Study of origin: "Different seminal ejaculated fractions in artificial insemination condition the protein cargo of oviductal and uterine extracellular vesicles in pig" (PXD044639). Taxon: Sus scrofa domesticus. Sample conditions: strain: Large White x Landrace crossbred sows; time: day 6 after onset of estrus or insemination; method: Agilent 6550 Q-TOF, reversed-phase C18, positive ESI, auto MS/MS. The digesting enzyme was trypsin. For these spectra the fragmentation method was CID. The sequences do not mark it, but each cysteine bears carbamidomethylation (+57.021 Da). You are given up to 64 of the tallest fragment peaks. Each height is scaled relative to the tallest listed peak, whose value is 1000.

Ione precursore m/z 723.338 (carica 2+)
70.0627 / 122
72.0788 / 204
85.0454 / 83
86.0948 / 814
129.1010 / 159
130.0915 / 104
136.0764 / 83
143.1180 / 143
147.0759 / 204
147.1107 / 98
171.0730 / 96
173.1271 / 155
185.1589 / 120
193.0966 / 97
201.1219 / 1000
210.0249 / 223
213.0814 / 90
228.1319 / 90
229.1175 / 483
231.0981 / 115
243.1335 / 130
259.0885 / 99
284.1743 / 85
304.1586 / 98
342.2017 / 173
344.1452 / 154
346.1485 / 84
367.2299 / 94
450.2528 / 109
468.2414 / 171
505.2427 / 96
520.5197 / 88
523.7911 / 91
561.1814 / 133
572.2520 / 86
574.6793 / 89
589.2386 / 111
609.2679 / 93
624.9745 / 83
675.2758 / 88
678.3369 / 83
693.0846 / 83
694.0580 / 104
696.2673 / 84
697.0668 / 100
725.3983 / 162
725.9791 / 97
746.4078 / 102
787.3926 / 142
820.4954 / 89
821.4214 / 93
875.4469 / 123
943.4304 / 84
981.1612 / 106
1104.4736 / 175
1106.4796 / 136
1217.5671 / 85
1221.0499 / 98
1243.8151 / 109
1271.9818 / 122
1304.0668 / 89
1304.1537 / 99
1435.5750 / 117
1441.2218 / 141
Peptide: DILDDSGYVSAYK 0.99
PTMs: none | Bonds covered: 6 of 12 | Protein: Tubulin polymerization-promoting protein family member 3 (TPPP3, A0A8D0TL84) | Precursor neutral mass: 1444.661 Da | Stretches of unproven order: D1-I2, G7-V9, S10-Y12
Peaks accounted for: 72.08 (immonium V), 86.09 (immonium L/I), 129.10 (y_1-H2O), 136.08 (immonium Y), 147.11 (y_1), 201.12 (a_2), 229.12 (b_2), 342.20 (b_3), 344.15 (internal-LDD), 468.24 (y_4), 572.25 (b_5), 787.39 (y_7), 1104.47 (y_10), 1217.57 (y_11)